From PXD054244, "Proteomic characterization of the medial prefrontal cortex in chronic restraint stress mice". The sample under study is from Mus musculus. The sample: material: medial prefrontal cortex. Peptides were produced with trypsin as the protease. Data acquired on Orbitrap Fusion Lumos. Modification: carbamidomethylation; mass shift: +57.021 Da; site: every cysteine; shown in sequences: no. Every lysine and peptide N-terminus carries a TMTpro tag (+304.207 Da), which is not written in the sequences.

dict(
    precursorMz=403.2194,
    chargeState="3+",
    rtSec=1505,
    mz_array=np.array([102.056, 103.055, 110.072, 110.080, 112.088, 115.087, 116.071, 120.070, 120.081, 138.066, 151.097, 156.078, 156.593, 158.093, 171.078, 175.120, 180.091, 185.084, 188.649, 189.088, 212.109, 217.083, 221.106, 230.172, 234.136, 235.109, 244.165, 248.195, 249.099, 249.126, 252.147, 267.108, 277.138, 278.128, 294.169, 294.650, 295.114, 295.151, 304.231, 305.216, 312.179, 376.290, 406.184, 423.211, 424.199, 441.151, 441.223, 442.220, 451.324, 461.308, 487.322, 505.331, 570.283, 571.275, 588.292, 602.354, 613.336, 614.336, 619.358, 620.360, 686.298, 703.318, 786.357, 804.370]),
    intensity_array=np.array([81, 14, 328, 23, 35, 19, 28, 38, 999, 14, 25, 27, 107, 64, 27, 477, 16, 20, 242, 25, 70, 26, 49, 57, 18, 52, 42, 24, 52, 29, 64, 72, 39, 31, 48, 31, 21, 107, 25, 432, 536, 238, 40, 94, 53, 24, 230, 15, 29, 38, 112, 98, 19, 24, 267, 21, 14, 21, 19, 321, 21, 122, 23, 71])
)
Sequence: VTDFEHR
Certainty: confident
Next best: none close
Mods: only the fixed ones; Monoisotopic mass: 1206.6318 Da; Species: Mus musculus; Residues the ladder does not order: none
Fragment assignments:
imm(F): 120.081
y2: 312.179
y1: 175.120
intact tag: 305.216
imm(H): 110.072
b3: 620.360
y4: 588.292
a1: 376.290
y3: 441.223
y5: 703.318
b2-H2O: 487.322
y2-NH3: 295.151
y2 2+: 156.593
b2: 505.331
y3-H2O: 423.211
imm(E): 102.056
int. EH: 267.108
y6: 804.370
y3-H2O 2+: 212.109
y1-NH3: 158.093
y3-NH3: 424.199
y5 3+: 235.109
int. EH-H2O: 249.099
y2-H2O: 294.169
imm(R-NH3): 112.088
y4 2+: 294.650
int. TD: 217.083
int. TD-CO: 189.088
y6-H2O: 786.357
y5-NH3: 686.298
b3-H2O: 602.354
y4-H2O: 570.283